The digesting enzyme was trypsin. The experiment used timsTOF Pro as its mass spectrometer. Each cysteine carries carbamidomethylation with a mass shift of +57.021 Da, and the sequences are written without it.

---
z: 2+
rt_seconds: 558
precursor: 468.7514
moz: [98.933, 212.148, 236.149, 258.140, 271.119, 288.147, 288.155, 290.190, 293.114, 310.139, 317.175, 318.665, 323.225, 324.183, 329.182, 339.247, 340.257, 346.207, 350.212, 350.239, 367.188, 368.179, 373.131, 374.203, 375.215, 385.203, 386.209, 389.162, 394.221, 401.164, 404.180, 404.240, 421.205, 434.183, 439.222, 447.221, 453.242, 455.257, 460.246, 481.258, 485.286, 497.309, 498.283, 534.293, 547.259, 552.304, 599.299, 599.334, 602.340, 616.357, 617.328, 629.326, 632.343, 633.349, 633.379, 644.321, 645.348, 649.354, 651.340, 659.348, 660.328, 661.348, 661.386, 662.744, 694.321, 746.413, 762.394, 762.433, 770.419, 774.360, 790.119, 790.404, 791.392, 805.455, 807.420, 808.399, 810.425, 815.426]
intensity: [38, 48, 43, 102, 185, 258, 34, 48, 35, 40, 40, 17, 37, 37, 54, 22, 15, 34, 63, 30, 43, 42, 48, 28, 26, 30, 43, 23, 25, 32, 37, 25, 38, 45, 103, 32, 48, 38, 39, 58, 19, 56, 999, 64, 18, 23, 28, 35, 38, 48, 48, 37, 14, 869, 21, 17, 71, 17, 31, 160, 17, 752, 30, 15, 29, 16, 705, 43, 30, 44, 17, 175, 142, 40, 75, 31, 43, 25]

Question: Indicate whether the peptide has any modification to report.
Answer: No, none.

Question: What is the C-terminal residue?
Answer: Lysine (K).

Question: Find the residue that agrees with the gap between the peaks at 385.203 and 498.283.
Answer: A residue mass of 113.084, that of leucine or isoleucine (L/I), matches the observed gap of 113.080.

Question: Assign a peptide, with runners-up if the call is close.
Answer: MRPLYEK
Certainty: 0.99

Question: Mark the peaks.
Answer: 258.140 -> y2-H2O; 271.119 -> b2-NH3; 288.147 -> b2; 293.114 -> internal YE; 367.188 -> b3-H2O; 368.179 -> b3-NH3; 385.203 -> b3; 394.221 -> y6-H2O++; 421.205 -> y3-H2O; 439.222 -> y3; 460.246 -> parent-NH3++; 481.258 -> b4-NH3; 498.283 -> b4; 534.293 -> y4-H2O; 552.304 -> y4; 633.349 -> a5; 644.321 -> b5-NH3; 649.354 -> y5; 661.348 -> b5; 762.394 -> a6; 790.404 -> b6; 805.455 -> y6